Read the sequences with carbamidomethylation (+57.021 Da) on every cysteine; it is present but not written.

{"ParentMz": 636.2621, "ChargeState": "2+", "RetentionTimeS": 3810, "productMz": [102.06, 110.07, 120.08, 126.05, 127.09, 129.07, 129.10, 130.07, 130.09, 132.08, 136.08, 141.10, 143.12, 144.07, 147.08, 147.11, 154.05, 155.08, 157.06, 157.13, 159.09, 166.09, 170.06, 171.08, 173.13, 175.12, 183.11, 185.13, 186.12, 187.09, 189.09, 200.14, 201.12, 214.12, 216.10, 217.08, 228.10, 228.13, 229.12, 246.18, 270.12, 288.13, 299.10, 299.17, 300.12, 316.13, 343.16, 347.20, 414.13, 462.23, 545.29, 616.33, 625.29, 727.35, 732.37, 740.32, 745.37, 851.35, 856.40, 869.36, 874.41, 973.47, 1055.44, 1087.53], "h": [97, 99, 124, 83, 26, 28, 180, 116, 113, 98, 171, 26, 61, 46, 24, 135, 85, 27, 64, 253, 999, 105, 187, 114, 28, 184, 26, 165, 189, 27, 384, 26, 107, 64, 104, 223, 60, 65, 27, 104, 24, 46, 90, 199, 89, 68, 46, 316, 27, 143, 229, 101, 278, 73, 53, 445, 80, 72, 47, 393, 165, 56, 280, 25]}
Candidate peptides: {"SEWEDYDATR": "99%"}
Modifications: none
Cleavages seen: 7 of 9
Protein match: S-formylglutathione hydrolase (LOC100796669, I1JGB2)
Protein positions: 200-209
Organism: Glycine max
Measured neutral mass: 1270.510 Da
Order not shown by the fragments: S1-E2, A8-T9
Peak identities: W immonium (159.09), y(6) (740.32), y(7) (869.36), a(2) (189.09), y(3) (347.20), y(8) (1055.44), y(5) (625.29), b(2) (217.08), y(1) (175.12), Y immonium (136.08), y(4) (462.23), E immonium (102.06), y(7)-H2O (851.35), int. EW (316.13), int. EW-CO (288.13)
Likely also present: ALNVEEAPSDVK/2 at m/z 636.33, with y(1) (147.11), b(2) (185.13), y(2) (246.18), b(3) (299.17), y(5) (545.29), y(6) (616.33), y(7) (745.37), y(8) (874.41), y(10) (1087.53)

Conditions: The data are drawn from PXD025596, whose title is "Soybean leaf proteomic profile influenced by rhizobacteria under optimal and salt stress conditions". The sample analysed here came from Glycine max. Leaf protein extracted with a plant total protein kit after methanol/acetone washes, tryptic digestion, shotgun LC-MS/MS on Orbitrap, Mascot search against soybean RefSeq. The sample: material: leaf; setting: growth chamber, vermiculite; time: 28 days after planting. Proteins were subjected to digestion with trypsin. Analysis was carried out on Q Exactive HF.